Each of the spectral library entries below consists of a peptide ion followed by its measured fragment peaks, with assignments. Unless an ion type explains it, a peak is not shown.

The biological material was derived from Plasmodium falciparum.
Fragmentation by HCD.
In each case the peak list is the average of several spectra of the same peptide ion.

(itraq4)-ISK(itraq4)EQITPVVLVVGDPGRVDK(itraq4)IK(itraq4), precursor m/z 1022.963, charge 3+
145.108|10% tag ion
197.128|3% internal-PV
215.140|3% internal-IT
230.199|3% a1
258.195|5% b1
291.216|17% y1
296.197|3% internal-PVV
404.299|4% y2
525.279|7% internal-PGRVD
535.830|3% b7-H2O 2+
544.833|4% b7 2+
592.375|5% y8-NH3 2+
600.390|12% internal-VDK(itraq4)I
600.888|100% y8 2+
642.894|14% b9 2+
676.498|9% y3
692.428|12% b10 2+
746.466|6% b4
748.972|8% b11 2+
874.525|8% b5
908.229|3% y21 3+
987.611|8% b6
990.120|6% y16 2+
1016.958|4% precursor-H2O 3+
1040.644|5% y17 2+
1070.646|4% b7-H2O
1088.651|7% b7
1161.210|3% y19 2+
1196.199|6% b20 2+
1200.771|11% y8
Estimated confidence: 0.99

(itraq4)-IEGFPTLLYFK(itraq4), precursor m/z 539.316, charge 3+
102.055|3% E immonium
136.076|53% Y immonium
145.108|13% tag ion
171.113|4% internal-PT-CO
181.098|11% internal-PT-H2O
199.108|3% internal-PT
230.198|4% a1
249.161|11% internal-LY-CO
258.194|9% b1
277.156|3% internal-LY
291.216|82% y1
387.238|8% b2
438.285|100% y2
444.259|28% b3
563.333|45% a4
591.328|100% b4
601.349|72% y3
688.382|3% b5
714.434|23% y4
771.419|45% b6-H2O
789.430|18% b6
827.519|4% y5
874.520|3% a7
884.504|6% b7-H2O
902.514|7% b7
Estimated confidence: 0.99

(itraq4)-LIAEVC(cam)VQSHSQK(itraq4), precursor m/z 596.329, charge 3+
110.072|51% H immonium
145.109|68% tag ion
157.134|5% internal-IA-CO
173.092|5% internal-AE-CO
185.129|11% internal-IA
197.104|8% internal-SH-CO
201.087|16% internal-AE
225.099|17% internal-SH
228.135|6% internal-VQ
230.199|16% a1
232.112|13% internal-VC(cam)-CO
258.194|37% b1
260.107|13% internal-VC(cam)
291.216|78% y1
300.156|8% internal-AEV
313.182|10% y4-H2O 2+
314.172|10% internal-IAE
322.187|17% y4 2+
356.698|5% y5-H2O 2+
365.703|8% y5 2+
371.278|23% b2
401.265|12% y2-H2O
402.247|27% y2-NH3
419.275|19% y2
420.727|6% y6-H2O 2+
421.221|8% y6-NH3 2+
442.316|29% b3
479.267|5% y7 2+
488.297|8% y3-H2O
506.307|100% y3
543.365|7% a4
550.771|5% y8-NH3 2+
559.284|11% y8 2+
571.359|89% b4
590.327|10% precursor-H2O 3+
590.658|17% precursor-NH3 3+
608.817|9% y9 2+
625.356|7% y4-H2O
643.367|35% y4
670.428|48% b5
708.857|9% y11 2+
712.388|7% y5-H2O
730.399|41% y5
802.462|6% a6
830.458|20% b6
840.446|6% y6-H2O
841.433|16% y6-NH3
858.457|16% y6
929.527|5% b7
957.527|8% y7
1117.557|7% y8
Estimated confidence: 0.99

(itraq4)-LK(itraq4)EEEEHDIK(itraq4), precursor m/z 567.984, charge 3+
110.071|54% H immonium
145.108|19% tag ion
230.199|4% a1
249.099|5% internal-EH-H2O
253.094|11% internal-HD
258.194|4% b1
267.110|6% internal-EH
291.215|63% y1
328.697|38% y4 2+
330.221|10% b3 2+
384.213|8% y5-H2O 2+
393.219|8% y5 2+
394.742|20% b4 2+
402.248|5% internal-K(itraq4)E
404.300|100% y2
459.264|28% b5 2+
514.780|4% b6-H2O 2+
519.327|57% y3
523.785|35% b6 2+
530.391|5% b2
561.982|25% precursor-H2O 3+
592.315|16% b7 2+
640.822|5% b8-H2O 2+
649.829|51% b8 2+
656.386|18% y4
659.435|9% b3
722.882|9% y9 2+
785.431|7% y5
788.479|11% b4
889.527|4% a5
917.521|16% b5
1018.568|4% a6
1046.564|19% b6
1154.548|6% y8-H2O
Estimated confidence: 0.99